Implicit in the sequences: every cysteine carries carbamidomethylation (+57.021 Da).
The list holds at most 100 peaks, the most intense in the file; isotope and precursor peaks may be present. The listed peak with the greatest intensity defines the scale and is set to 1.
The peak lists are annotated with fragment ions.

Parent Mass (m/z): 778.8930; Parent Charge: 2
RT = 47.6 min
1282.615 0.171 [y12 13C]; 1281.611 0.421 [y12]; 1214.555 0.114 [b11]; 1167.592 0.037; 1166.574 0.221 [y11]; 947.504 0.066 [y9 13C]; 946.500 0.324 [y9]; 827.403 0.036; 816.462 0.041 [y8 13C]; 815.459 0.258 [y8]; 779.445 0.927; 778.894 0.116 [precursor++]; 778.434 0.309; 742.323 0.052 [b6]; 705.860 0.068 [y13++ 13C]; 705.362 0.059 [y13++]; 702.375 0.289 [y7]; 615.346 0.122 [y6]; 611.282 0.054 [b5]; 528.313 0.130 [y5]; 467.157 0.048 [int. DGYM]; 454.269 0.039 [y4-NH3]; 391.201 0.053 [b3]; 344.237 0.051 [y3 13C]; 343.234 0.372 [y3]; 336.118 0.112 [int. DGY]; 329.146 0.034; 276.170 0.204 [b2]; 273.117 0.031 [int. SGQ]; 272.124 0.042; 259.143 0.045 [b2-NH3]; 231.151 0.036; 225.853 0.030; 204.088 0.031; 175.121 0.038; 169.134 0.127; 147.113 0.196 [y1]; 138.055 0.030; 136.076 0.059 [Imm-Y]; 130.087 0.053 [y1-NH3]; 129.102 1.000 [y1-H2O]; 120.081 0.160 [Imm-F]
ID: FKDGYMISSGQPVK
Confidence in the match: 99%
Close rivals: none
Mods: none
Molecular formula: C70H109N17O21S
Monoisotopic mass: 1555.7705 Da
Explained intensity: 75%
Residues whose order the peaks leave open: G4-Y5, G10-Q11, P12-V13

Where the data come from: The sample is from Solanum lycopersicum. Stamens ground, lysed in SDT buffer, FASP tryptic digestion, nano-UPLC coupled to Q Exactive Plus orbitrap mass spectrometer. Recorded for this sample: strain: Micro-Tom; material: stamens from 10 mm floral buds. The peptides come from proteins digested with trypsin.